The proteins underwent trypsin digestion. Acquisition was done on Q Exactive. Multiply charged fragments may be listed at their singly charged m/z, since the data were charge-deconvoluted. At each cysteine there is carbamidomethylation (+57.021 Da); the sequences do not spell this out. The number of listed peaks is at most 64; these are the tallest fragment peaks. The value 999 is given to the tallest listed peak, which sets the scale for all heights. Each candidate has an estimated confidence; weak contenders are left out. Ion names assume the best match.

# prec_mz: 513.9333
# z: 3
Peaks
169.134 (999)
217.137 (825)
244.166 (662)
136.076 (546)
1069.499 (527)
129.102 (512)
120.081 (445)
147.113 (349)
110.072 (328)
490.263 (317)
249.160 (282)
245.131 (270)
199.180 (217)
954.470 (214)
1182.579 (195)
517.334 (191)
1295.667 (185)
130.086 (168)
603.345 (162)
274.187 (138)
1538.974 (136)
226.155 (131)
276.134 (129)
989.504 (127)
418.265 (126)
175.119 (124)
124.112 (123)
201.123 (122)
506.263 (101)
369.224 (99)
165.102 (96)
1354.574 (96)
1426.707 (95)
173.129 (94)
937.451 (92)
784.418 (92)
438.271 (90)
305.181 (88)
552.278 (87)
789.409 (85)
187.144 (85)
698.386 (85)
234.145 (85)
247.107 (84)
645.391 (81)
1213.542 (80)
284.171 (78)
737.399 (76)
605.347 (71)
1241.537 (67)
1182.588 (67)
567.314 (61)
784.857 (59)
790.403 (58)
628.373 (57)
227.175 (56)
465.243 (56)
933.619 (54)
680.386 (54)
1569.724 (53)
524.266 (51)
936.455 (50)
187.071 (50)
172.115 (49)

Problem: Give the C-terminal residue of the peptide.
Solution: It is lysine (K).

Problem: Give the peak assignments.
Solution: 147.11 = y1 +K, 438.27 = y3 +YK, 567.31 = y4 +E, 954.47 = y7 +CNL, 1069.50 = y8 +D, 1182.58 = y9 +L, 1295.67 = y10 +L, 1426.71 = y11 +M, 245.13 = b2 +IM, 129.10 = y1-H2O, 130.09 = y1-NH3, 936.46 = y7-H2O, 937.45 = y7-NH3, 217.14 = a2, 136.08 = Imm-Y

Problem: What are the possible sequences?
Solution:
1) IMLLDCNLEYKK | confident

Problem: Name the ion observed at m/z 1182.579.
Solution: Peak m/z 1182.579 -> y9: the last 9 residues (LDCNLEYKK), charge 1+.

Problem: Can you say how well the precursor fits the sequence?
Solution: The m/z should be 513.9352 in theory, so the error is -3.6 ppm.